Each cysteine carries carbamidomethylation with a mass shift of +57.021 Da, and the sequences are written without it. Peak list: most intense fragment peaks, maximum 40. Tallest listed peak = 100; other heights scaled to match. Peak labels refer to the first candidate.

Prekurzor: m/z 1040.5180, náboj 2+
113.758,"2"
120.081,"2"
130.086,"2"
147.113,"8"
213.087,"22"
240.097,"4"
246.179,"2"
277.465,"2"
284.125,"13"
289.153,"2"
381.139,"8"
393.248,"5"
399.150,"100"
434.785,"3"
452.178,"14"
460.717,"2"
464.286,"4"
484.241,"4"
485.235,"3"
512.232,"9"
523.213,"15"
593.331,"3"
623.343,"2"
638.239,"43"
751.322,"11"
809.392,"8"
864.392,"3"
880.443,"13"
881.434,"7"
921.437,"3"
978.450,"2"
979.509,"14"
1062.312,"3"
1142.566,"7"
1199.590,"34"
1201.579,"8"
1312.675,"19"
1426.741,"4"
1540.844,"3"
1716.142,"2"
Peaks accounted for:
m/z 147.113: y(1) +K
m/z 246.179: y(2) +V
m/z 393.248: y(3) +F
m/z 464.286: y(4) +A
m/z 593.331: y(5) +E
m/z 809.392: y(7) +SE
m/z 880.443: y(8) +A
m/z 979.509: y(9) +V
m/z 1142.566: y(10) +Y
m/z 1199.590: y(11) +G
m/z 1312.675: y(12) +I
m/z 881.434: b(8)
m/z 130.086: y(1)-NH3
m/z 240.097: b(2)-NH3
m/z 452.178: b(4)-NH3
m/z 523.213: b(5)-NH3
m/z 638.239: b(6)-NH3
m/z 751.322: b(7)-NH3
m/z 921.437: b(9)-NH3
m/z 213.087: int(PD)
m/z 284.125: int(PDA)
m/z 399.150: int(PDAD)
m/z 512.232: int(PDADI)
m/z 120.081: immonium F
ID: QQPDADIIGYVASEEAFVK
Match probability: 99%
Next best: none
Modified residues: none; Error: +2.6 ppm; Cleavages seen: 11 of 18; Protein match: Clathrin light chain B (CLTB, P09497); Location: 163-181; Protein's organism: Homo sapiens; Residues the ladder does not order: Q1-I7, S13-E14

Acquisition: The biological source of the sample is Homo sapiens. Sample details: run type: fraction series; material: post-mortem brain tissue; clinical group: dementia; fraction: ERLIC fraction 13. Fragmentation technique: HCD.